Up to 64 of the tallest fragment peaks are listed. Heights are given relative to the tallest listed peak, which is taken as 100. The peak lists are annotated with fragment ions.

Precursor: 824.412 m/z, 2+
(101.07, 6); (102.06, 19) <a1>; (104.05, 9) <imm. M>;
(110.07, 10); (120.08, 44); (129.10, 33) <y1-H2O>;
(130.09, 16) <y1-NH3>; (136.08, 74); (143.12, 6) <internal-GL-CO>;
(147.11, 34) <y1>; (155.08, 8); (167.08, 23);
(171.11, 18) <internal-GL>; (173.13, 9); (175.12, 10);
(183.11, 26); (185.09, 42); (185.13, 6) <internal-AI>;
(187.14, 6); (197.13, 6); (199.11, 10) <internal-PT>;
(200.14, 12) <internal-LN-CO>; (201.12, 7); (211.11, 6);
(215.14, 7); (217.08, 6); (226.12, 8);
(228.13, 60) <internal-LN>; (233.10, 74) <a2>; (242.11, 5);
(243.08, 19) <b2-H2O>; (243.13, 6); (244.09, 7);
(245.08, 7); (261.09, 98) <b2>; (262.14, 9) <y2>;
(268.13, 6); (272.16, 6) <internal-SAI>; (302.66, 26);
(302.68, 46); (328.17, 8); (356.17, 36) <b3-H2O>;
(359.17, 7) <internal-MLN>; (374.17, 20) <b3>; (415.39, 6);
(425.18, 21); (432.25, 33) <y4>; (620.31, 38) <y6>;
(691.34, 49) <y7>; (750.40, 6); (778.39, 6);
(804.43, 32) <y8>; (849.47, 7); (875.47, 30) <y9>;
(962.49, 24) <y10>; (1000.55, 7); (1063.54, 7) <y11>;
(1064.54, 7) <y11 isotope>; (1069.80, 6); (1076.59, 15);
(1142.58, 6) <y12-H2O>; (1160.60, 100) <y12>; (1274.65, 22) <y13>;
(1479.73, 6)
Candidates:
1. EMLNPTSAIAGMGLDK (prob. 99%)
Mods: none; Share of listed intensity explained: 63%; Bonds covered: 12 of 15; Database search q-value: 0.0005; Order not shown by the fragments: E1-M2, G11-M12, G13-L14

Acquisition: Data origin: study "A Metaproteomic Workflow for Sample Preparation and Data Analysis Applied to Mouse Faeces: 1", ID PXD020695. Sample conditions: organism: mouse gut metagenome; material: faeces. Digestion enzyme: trypsin. Precursors were fragmented using HCD; instrument: Q Exactive HF.